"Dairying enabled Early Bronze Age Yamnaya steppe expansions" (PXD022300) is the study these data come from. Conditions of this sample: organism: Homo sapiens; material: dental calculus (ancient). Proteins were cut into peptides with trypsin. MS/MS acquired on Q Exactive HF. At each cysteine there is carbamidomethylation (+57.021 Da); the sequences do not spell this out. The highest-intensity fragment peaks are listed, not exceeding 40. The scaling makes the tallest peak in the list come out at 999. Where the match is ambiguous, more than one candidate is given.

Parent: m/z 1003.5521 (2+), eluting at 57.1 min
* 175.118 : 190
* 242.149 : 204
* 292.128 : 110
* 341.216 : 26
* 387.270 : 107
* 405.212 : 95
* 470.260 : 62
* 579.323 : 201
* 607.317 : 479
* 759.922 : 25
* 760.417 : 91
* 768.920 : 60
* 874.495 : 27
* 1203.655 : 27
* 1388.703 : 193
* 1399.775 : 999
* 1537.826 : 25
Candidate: LQVEHPVTEVTTGLDLVR
ID confidence: good, 90%
Matched intensity: 82%
Measured neutral mass: 2005.090 Da
Residues whose order the peaks leave open: L1-Q2, P6-V7, T8-V10, T11-D15, L16-V17
Peak labels:
* 175.118 : 190 (y1+)
* 242.149 : 204 (b2+)
* 292.128 : 110 (?)
* 341.216 : 26 (b3+)
* 387.270 : 107 (y3+)
* 405.212 : 95 (?)
* 470.260 : 62 (b4+)
* 579.323 : 201 (a5+)
* 607.317 : 479 (b5+)
* 759.922 : 25 (?)
* 760.417 : 91 (?)
* 768.920 : 60 (y14++)
* 874.495 : 27 (y8+)
* 1203.655 : 27 (y11+)
* 1388.703 : 193 (?)
* 1399.775 : 999 (y13+)
* 1537.826 : 25 (?)